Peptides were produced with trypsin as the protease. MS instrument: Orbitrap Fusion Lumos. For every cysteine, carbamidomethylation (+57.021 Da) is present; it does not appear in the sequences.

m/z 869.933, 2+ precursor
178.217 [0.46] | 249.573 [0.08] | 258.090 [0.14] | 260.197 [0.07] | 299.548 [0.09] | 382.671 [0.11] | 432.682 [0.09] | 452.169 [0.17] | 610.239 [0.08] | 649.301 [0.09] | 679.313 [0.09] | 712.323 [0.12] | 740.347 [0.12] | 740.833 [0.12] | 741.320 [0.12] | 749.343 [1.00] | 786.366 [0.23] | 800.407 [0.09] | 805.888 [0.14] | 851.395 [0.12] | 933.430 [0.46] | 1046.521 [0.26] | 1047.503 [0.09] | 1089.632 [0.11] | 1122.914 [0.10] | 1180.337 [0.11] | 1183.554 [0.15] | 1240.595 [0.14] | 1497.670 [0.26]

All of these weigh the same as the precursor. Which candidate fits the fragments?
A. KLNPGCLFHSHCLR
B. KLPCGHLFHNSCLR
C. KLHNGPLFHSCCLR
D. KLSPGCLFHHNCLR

B; KLPCGHLFHNSCLR.

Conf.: 99%
Annotated peaks: y5 (649.301), y6 (786.366), y7 (933.430), y8 (1046.521), y10 (1240.595), y12 (1497.670), y12++ (749.343), y13++ (805.888), y12-H2O++ (740.347), y12-NH3++ (740.833), PC internal (258.090), PCGH internal (452.169), PCGHLF internal (712.323)